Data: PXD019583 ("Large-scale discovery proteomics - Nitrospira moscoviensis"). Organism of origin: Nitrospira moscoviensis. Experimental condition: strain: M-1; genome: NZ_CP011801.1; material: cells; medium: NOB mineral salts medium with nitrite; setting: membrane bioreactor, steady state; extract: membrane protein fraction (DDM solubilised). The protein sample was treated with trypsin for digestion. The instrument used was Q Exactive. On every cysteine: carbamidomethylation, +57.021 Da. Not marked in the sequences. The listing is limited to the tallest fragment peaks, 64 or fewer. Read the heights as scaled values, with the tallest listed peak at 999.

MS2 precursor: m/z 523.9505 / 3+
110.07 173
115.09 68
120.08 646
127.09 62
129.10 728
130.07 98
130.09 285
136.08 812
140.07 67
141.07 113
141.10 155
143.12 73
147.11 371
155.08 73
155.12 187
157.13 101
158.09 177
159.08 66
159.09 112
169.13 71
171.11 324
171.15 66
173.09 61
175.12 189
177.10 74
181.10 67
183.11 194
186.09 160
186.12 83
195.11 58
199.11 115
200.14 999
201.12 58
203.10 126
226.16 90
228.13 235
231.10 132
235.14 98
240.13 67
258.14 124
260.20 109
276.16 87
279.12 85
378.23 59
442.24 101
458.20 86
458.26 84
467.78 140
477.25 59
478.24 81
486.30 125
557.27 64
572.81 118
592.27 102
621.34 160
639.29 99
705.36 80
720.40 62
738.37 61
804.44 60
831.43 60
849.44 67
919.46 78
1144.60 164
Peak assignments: y1 at 147.11 | y2 at 276.16 | y4 at 478.24 | y5 at 592.27 | y6 at 705.36 | y7 at 804.44 | y8 at 919.46 | y10 at 1144.60 | y10²⁺ at 572.81 | y11²⁺ at 621.34 | b2 at 228.13 | y1-H2O at 129.10 | y1-NH3 at 130.09 | y2-H2O at 258.14 | a2 at 200.14
Top candidate: NITPPKDVLNAMEK (99%)
Calculated monoisotopic mass: 1568.8232 Da
Bonds covered: 10 of 13
Source protein: Stomatin-like protein 2 (Stoml, A0A0K2GK56)
Position in protein: 164-177
Taxon: Nitrospira moscoviensis
Stretches of unproven order: N1-I2, P5-K6, A11-M12